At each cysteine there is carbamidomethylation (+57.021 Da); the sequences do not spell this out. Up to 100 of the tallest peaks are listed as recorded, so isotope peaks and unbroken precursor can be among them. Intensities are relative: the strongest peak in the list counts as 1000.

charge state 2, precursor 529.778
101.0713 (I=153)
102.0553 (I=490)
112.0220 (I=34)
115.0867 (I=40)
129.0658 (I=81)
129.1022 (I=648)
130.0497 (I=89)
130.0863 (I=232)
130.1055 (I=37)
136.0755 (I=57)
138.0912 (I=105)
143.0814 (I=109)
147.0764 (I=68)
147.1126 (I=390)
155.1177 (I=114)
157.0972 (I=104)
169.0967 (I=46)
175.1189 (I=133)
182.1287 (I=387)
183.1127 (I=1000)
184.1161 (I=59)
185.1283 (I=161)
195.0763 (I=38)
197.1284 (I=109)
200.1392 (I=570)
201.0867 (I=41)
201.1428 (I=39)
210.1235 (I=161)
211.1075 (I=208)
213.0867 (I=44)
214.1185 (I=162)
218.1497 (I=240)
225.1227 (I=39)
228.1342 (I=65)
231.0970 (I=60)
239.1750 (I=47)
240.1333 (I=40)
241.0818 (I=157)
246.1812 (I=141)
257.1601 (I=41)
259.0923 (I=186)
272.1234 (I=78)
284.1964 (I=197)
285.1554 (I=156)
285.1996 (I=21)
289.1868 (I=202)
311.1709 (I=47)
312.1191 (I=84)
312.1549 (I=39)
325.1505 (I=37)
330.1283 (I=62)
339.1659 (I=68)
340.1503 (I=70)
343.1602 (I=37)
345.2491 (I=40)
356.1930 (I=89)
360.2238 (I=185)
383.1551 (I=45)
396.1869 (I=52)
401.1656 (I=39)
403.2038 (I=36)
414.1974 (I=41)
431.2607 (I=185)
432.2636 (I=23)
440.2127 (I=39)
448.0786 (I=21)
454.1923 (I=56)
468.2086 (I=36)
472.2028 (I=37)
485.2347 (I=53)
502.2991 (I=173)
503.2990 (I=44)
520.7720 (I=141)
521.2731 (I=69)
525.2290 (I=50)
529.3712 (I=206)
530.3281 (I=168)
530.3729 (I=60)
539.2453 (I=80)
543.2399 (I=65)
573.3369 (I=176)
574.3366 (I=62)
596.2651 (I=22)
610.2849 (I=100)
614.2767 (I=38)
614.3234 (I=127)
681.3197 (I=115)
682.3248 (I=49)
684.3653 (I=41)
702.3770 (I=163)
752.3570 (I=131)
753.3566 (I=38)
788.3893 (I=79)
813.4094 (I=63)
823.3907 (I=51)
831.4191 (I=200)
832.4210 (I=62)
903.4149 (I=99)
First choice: QVEEAAAAAAK (confidence 0.99)
Chemical formula: C44H75N13O17
Monoisotopic mass: 1057.5404 Da
Share of listed intensity explained: 55%
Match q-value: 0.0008
Stretches of unproven order: Q1-V2
Peak assignments: [(129.10, "y1-H2O"), (200.14, "a2"), (102.06, "E immonium"), (147.11, "y1"), (218.15, "y2"), (130.09, "y1-NH3"), (211.11, "b2-NH3"), (289.19, "y3"), (831.42, "y9"), (360.22, "y4"), (431.26, "y5"), (573.34, "y7"), (502.30, "y6"), (702.38, "y8"), (214.12, "internal-AAA"), (210.12, "b2-H2O"), (285.16, "internal-AAAA"), (101.07, "a1"), (520.77, "parent-H2O++"), (752.36, "b8-H2O"), (681.32, "b7-H2O"), (610.28, "b6-H2O"), (312.12, "internal-EEA-H2O"), (539.25, "b5-H2O"), (272.12, "internal-EAA"), (340.15, "b3-NH3"), (521.27, "parent-H2O++ 13C"), (339.17, "b3-H2O"), (228.13, "b2"), (813.41, "y9-H2O"), (330.13, "internal-EEA"), (574.34, "y7 13C"), (832.42, "y9 13C"), (823.39, "b9-H2O"), (682.32, "b7-H2O 13C"), (503.30, "y6 13C"), (684.37, "y8-H2O"), (401.17, "internal-EEAA"), (201.14, "a2 13C"), (753.36, "b8-H2O 13C"), (130.11, "y1-H2O 13C"), (343.16, "internal-EAAA"), (468.21, "b4-H2O"), (432.26, "y5 13C")]

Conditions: The sample was taken from Synechococcus elongatus PCC 7942 = FACHB-805. Conditions of this sample: strain: PCC 7942; material: isolated thylakoid membranes; genotype: wild type; medium: BG11; treatment: growth light (40 µmol photons m-2 s-1); time: 14 days. Proteins were digested with trypsin. Acquired on Q Exactive.